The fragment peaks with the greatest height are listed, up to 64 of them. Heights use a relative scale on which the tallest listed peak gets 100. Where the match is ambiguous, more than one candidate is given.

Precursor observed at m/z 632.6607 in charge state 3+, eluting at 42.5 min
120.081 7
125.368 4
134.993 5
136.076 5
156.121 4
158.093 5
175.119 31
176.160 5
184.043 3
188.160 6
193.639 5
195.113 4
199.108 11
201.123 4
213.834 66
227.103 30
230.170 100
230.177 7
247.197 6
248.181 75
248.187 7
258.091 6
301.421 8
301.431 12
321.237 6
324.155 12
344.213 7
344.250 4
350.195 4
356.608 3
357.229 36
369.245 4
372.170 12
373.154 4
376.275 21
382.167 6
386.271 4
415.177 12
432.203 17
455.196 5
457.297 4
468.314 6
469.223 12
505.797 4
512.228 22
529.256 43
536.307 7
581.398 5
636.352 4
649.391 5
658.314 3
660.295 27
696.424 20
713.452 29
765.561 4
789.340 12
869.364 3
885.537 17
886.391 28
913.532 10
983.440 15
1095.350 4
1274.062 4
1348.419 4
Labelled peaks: 175.12 y1+ +R, 432.20 y3+ +PC[Carbamidomethyl], 529.26 y4+ +P, 660.30 y5+ +M, 789.34 y6+ +E, 886.39 y7+ +P, 983.44 y8+ +P, 386.27 b1+ +[TMT6plex]-R, 193.64 b1++, 713.45 b4+ +VLD, 357.23 b4++, 913.53 b6+ +AE, 505.80 b7++ +P, 158.09 y1-NH3+, 415.18 y3-NH3+, 512.23 y4-NH3+, 869.36 y7-NH3+, 468.31 b2-NH3+, 581.40 b3-NH3+, 696.42 b4-NH3+, 885.54 a6+, 324.16 internal EPP, 455.20 internal PPEM, 230.17 cleaved tag
Plausible peptides:
  [TMT6plex]-RVLDAEPPEMPPC[Carbamidomethyl]R (0.99)
Mods: a TMT 6/10/11-plex tag on the N-terminus and carbamidomethylation on C13
Precursor mass error: +0.3 ppm
Matched intensity: 54%
Species: Mus musculus
Observed mass: 1894.960 Da
Stretches of unproven order: V2-D4, A5-E6, P12-C13

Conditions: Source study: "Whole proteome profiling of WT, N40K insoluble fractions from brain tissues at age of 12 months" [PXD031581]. Species: Mus musculus. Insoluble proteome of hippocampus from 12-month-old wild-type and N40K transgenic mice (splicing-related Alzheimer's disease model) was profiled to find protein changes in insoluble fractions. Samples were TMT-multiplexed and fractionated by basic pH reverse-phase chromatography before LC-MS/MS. Experimental condition: run type: fraction series; material: hippocampus; time: 12 months of age; extract: RIPA-insoluble fraction (8 M urea, 2% SDS); tmt mix: wild type and N40K transgenic; fraction: 35. Protein cleavage by trypsin. The instrument in this experiment was Q Exactive HF; ions were fragmented by HCD.